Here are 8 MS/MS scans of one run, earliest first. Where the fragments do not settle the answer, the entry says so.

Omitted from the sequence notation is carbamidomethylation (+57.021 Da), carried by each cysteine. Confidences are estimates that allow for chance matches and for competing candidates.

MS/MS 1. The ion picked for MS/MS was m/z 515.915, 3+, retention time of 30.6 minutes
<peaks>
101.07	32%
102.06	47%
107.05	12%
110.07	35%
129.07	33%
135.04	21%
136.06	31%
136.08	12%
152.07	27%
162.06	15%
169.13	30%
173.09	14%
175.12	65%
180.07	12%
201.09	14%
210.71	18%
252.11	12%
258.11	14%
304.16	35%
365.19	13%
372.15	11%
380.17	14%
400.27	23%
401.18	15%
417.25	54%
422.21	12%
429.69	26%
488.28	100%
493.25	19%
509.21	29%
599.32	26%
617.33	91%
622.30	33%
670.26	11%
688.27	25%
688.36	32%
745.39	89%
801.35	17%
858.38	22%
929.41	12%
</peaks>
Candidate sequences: no reliable match

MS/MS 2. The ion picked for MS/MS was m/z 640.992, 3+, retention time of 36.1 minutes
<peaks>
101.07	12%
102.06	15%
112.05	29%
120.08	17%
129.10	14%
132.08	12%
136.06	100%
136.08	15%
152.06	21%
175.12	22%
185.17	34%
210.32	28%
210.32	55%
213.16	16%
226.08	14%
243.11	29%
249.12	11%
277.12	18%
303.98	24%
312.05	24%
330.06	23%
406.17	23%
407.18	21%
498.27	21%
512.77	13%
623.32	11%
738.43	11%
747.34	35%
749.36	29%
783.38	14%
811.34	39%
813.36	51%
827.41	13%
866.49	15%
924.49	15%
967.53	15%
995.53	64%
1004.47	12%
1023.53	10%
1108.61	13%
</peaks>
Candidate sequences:
#1 VLSRPNAQELPSM[+31.9898]YQR	possible
Peak labels: immonium Q at 101.07, immonium E at 102.06, immonium Y at 136.08, y1 at 175.12, a2 at 185.17, b2 at 213.16, y6²⁺ at 407.18, b9²⁺ at 498.27, b7 at 738.43, y6 at 813.36, b8 at 866.49, a9 at 967.53, b9 at 995.53, b10 at 1108.61

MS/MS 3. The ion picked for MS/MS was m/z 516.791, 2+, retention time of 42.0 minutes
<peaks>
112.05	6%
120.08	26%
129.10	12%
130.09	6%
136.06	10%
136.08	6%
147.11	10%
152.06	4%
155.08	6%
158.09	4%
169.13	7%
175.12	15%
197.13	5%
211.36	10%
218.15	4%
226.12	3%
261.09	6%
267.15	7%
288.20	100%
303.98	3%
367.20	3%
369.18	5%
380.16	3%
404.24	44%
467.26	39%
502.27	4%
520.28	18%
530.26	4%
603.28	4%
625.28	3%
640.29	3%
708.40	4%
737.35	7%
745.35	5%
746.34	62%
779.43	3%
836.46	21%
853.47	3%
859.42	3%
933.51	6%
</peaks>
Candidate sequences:
#1 VPGATM[+31.9898]LLAK	probable
Peak labels: y1-H2O at 129.10, y1-NH3 at 130.09, y1 at 147.11, a2 at 169.13, b2 at 197.13, y2 at 218.15, int PGA at 226.12, y9²⁺ at 467.26, int PGATM[+31.9898]L at 603.28, y6 at 708.40, y7 at 779.43, y8 at 836.46, y9 at 933.51

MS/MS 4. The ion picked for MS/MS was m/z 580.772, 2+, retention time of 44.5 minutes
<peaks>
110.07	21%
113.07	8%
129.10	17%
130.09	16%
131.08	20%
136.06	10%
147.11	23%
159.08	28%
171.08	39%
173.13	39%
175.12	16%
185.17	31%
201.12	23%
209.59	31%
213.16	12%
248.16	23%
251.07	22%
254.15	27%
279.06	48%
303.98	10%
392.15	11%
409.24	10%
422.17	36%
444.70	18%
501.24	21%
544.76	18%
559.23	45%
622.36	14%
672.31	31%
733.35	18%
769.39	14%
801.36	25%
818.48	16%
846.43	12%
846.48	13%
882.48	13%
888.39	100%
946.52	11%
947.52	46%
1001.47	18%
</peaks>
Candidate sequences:
#1 DM[+31.9898]LM[+15.9949]QFVTK	probable
Peak labels: y1-H2O at 129.10, y1-NH3 at 130.09, y1 at 147.11, y2 at 248.16, a2 at 251.07, b2 at 279.06, b3 at 392.15, y5 at 622.36, y6 at 769.39, y7-CH4SO at 818.48, y7 at 882.48

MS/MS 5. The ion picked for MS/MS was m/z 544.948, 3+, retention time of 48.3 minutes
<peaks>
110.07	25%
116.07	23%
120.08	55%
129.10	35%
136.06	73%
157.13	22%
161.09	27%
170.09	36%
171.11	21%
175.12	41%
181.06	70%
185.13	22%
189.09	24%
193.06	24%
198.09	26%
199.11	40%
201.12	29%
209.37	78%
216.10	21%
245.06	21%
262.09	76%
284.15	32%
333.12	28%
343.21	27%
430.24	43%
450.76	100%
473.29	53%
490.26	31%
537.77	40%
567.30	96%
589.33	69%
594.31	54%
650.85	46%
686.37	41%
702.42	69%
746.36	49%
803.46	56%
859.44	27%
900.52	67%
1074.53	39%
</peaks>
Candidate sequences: no confident match

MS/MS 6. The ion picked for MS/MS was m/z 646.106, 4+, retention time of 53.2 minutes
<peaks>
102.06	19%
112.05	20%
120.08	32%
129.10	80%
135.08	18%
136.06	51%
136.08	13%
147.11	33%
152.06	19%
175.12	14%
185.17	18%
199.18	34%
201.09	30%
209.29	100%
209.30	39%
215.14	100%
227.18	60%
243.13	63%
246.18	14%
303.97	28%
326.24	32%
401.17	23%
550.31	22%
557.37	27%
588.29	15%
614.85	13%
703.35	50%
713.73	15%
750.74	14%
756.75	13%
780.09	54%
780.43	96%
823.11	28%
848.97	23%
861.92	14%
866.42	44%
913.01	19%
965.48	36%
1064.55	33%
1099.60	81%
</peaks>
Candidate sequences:
#1 IEAEEAIKGLNGQKPSGATEPITVK picked at isotope +1	probable
Peak labels: immonium E at 102.06, y1-H2O at 129.10, y1 at 147.11, a2 at 215.14, b2 at 243.13, y2 at 246.18, int AEEA at 401.17, y11²⁺ at 550.31, y5 at 557.37, y23³⁺ at 780.09, y23³⁺ isotope at 780.43, y24³⁺ at 823.11, y17²⁺ at 848.97, y18²⁺ at 913.01, y11 at 1099.60

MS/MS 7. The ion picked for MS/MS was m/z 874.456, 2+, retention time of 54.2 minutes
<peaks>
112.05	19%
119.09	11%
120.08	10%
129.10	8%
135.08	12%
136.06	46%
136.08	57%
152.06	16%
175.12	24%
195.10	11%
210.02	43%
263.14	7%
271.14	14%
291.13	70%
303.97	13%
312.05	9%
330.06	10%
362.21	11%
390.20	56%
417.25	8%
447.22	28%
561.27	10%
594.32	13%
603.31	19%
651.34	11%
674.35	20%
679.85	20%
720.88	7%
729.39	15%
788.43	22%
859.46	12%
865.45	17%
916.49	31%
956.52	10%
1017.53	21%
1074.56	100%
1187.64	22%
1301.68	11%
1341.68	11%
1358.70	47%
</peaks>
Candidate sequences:
#1 [+27.9949]-VYVGNLGTGAGKGELER	probable
Peak labels: immonium Y at 136.08, y1 at 175.12, a2 at 263.14, int VGN at 271.14, b2 at 291.13, a3 at 362.21, b3 at 390.20, y3 at 417.25, b4 at 447.22, b5 at 561.27, y12²⁺ at 594.32, y5 at 603.31, y13²⁺ at 651.34, b6 at 674.35, y14²⁺ at 679.85, y15-NH3²⁺ at 720.88, y15²⁺ at 729.39, y7 at 788.43, y8 at 859.46, parent-H2O²⁺ at 865.45, y9 at 916.49, y10 at 1017.53, y11 at 1074.56, y12 at 1187.64, y13 at 1301.68, y14-NH3 at 1341.68, y14 at 1358.70

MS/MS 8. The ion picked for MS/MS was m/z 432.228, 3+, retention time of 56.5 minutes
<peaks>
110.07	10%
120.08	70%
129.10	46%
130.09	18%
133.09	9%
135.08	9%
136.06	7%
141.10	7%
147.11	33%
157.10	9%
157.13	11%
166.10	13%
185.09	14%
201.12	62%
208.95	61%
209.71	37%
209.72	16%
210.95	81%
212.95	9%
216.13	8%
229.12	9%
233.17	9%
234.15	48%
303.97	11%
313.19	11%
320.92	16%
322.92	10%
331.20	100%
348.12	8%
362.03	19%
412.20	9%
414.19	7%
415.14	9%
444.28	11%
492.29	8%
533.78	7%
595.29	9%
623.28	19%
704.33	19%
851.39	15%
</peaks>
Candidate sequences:
#1 DIKW[+31.9898]EFIPSK	probable
Peak labels: immonium F at 120.08, y1-H2O at 129.10, y1-NH3 at 130.09, y1 at 147.11, y3-H2O²⁺ at 157.10, y3²⁺ at 166.10, int PS at 185.09, a2 at 201.12, y2-H2O at 216.13, b2 at 229.12, y2 at 234.15, y3-H2O at 313.19, y3 at 331.20, int W[+31.9898]E at 348.12, y4 at 444.28, y8²⁺ at 533.78, int KW[+31.9898]EF at 623.28, b5 at 704.33, b6 at 851.39

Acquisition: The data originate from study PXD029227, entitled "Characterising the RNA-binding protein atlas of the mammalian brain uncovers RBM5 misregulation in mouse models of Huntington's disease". This sample is of Mus musculus origin. Recorded for this sample: material: brain hemisphere dissociated cells; genotype: wild type (R6/2 littermate); treatment: UV cross-linked (254 nm); extract: oligo(dT) pull-down of RNA-bound peptides; method: Q Exactive HF, C18 nanoLC, DDA. The proteins underwent trypsin digestion. Fragmented using HCD.